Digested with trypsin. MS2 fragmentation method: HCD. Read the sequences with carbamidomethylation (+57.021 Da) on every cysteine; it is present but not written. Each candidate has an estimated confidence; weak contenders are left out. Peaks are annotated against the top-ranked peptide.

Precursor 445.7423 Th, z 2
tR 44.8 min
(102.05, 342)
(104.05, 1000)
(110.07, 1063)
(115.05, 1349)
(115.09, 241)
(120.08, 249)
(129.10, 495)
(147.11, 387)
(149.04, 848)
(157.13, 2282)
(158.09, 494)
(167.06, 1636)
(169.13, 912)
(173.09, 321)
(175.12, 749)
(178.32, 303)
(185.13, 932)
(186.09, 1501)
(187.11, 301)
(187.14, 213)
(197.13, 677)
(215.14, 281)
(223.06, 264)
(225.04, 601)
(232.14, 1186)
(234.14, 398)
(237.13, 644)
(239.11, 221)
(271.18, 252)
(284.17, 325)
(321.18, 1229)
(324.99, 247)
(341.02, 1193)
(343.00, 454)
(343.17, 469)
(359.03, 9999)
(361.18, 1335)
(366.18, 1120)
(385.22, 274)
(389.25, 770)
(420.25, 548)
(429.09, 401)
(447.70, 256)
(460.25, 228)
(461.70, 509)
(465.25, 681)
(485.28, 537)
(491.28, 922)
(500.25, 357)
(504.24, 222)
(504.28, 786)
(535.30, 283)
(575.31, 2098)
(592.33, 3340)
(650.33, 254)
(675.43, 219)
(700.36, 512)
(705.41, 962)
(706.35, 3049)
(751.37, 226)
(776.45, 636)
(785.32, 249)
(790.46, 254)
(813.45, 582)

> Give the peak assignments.
- imm M, 104.05
- a2, 157.13
- y1-17, 158.09
- y1, 175.12
- b2, 185.13
- y3, 389.25
- y4, 504.28
- y5, 575.31
- y6, 706.35

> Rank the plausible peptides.
  ALMADITR (confidence 99%)

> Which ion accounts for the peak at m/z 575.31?
Identity of m/z 575.31: y5 - the last 5 residues (ADITR), charge 1+.

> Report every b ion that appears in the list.
b2.

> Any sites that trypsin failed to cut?
No site was missed.